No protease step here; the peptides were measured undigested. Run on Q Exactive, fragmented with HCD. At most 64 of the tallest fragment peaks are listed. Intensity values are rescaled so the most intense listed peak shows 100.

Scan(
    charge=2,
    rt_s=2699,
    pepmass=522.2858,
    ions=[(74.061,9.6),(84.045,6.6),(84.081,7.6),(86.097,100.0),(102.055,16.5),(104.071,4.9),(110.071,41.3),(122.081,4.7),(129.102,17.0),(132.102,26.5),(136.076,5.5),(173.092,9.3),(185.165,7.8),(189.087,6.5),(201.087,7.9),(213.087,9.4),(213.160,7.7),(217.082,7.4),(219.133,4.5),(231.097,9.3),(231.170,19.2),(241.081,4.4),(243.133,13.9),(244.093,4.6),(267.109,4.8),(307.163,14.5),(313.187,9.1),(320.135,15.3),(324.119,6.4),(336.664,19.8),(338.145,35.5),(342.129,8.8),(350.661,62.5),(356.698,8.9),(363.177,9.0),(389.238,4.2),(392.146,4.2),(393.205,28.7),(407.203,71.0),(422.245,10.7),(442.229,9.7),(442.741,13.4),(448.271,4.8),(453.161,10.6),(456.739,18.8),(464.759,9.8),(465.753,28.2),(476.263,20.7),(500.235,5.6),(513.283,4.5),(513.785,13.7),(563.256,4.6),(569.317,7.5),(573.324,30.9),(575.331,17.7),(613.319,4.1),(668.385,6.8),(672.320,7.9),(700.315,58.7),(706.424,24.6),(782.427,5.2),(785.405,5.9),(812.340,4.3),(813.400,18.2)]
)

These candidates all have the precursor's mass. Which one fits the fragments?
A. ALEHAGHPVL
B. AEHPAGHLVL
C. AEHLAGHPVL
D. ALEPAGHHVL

B

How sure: very strong
Annotated peaks:
ion	m/z
y(1)	132.10
y(2)	231.17
y(7)	706.42
y(8)++	422.25
b(2)	201.09
b(3)	338.15
b(6)	563.26
b(7)	700.32
b(7)++	350.66
b(8)	813.40
b(8)++	407.20
b(9)++	456.74
y(2)-H2O	213.16
b(3)-H2O	320.14
a(2)	173.09
a(7)	672.32
a(8)	785.41
precursor-H2O++	513.28
int(EH)	267.11
int(HPAG)	363.18
int(PAGHL)	476.26
int(PAGHLV)	575.33
Imm-E-H2O	84.05
Imm-L/I	86.10
Imm-E	102.06
Imm-H	110.07